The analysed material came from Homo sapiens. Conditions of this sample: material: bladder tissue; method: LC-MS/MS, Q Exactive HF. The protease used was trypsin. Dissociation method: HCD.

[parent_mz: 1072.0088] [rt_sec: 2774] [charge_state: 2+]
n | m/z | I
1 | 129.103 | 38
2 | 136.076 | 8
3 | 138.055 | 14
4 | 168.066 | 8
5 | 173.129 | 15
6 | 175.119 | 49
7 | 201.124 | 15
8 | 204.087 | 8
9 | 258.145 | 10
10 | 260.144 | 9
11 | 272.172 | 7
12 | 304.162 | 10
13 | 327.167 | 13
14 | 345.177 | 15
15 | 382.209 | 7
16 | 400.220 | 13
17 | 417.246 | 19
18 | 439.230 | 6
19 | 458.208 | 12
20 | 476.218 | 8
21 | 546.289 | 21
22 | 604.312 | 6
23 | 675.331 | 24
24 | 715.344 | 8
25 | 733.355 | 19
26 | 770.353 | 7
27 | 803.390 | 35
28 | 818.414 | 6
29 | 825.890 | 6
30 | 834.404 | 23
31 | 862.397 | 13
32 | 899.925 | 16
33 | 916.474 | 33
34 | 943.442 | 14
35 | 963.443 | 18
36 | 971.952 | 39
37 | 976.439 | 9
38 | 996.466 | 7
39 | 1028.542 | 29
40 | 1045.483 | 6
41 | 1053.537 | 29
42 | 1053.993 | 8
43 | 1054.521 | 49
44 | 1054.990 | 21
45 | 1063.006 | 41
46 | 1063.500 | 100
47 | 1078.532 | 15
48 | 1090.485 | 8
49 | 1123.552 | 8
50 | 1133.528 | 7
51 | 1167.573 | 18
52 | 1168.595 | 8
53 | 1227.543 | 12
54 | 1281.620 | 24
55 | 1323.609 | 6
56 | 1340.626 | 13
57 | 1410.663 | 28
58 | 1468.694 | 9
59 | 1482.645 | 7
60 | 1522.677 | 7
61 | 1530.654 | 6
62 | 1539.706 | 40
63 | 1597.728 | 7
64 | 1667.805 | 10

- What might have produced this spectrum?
  1. SLGSMKEENNHLQEELER (confidence 0.99)

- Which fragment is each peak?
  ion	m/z
a2	173.129
y1	175.119
b2	201.124
b3	258.145
internal-MK	260.144
y2	304.162
b4-18	327.167
b4	345.177
y3-17	400.220
y3	417.246
b5-18	458.208
b5	476.218
y4	546.289
b6	604.312
y5	675.331
b7-18	715.344
b7	733.355
y12^2+	770.353
y6	803.390
y13-17^2+	825.890
y13^2+	834.404
b8	862.397
y14^2+	899.925
y7	916.474
y15^2+	943.442
y16-17^2+	963.443
y16^2+	971.952
b9	976.439
y8	1053.537
precursor-18^2+	1063.006
precursor-17^2+	1063.500
b10	1090.485
y9	1167.573
b11	1227.543
y10	1281.620
b12-17	1323.609
b12	1340.626
y11	1410.663
b13	1468.694
y12-17	1522.677
y12	1539.706
b14	1597.728
y13	1667.805

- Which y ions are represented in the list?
  y1, y2, y3, y4, y5, y6, y7, y8, y9, y10, y11, y12, y13, y14, y15 and y16.

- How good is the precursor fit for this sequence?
  Taking 1072.0078 as the calculated m/z, the error equals +0.9 ppm.

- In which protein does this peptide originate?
  Thyroid receptor-interacting protein 11 (TRIP11, Q15643), residues 854 to 871.

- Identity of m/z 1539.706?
  The annotation at m/z 1539.706 is y12, which stands for the last 12 residues (EENNHLQEELER), charge 1+.